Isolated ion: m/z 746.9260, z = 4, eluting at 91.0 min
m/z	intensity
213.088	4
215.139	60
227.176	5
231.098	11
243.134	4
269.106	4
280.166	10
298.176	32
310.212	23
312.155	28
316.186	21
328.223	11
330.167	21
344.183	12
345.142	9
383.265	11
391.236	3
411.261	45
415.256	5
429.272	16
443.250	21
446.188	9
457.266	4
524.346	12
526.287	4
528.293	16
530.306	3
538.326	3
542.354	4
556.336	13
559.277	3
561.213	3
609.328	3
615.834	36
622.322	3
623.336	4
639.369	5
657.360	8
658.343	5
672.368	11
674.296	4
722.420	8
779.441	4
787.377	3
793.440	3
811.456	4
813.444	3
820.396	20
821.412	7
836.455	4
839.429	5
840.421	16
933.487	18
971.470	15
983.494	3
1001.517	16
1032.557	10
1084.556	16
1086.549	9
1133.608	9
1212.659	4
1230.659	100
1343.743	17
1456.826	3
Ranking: {"VTEILTTAGDVITLTIIPTVIYEHMIK": "confident, 99%"}
Mods: none
Formula: C137H230N30O41S
Cleavages seen: 14 of 26
Order not fixed by the main ion series: V1-E3, T6-D10, V11-L14, Y22-E23, M25-K27
Explained peaks:
mz,ion
391.236,y3
528.293,y4
820.396,y6
933.487,y7
1032.557,y8
1133.608,y9
1230.659,y10
615.834,y10++
1343.743,y11
672.368,y11++
1456.826,y12
779.441,y13++
330.167,b3
443.250,b4
556.336,b5
1001.517,b10
1212.659,y10-H2O
312.155,b3-H2O
538.326,b5-H2O
639.369,b6-H2O
811.456,b8-H2O
415.256,a4
213.088,internal TE-H2O
215.139,internal LT
227.176,internal IL
231.098,internal TE
243.134,internal EI
269.106,internal HM
280.166,internal PTV-H2O
298.176,internal PTV
310.212,internal ILT-H2O
316.186,internal LTT
328.223,internal ILT
344.183,internal TEI
345.142,internal TAGD
411.261,internal IPTV
429.272,internal ILTT
457.266,internal TEIL
561.213,internal YEHM

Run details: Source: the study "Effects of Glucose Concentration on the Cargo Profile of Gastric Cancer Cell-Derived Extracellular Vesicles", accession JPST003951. The material is from Mus musculus. Experimental condition: strain: GAN-KP gastric cancer cells; material: extracellular vesicles from conditioned medium. The protein sample was treated with trypsin for digestion. Spectra were acquired on Q Exactive.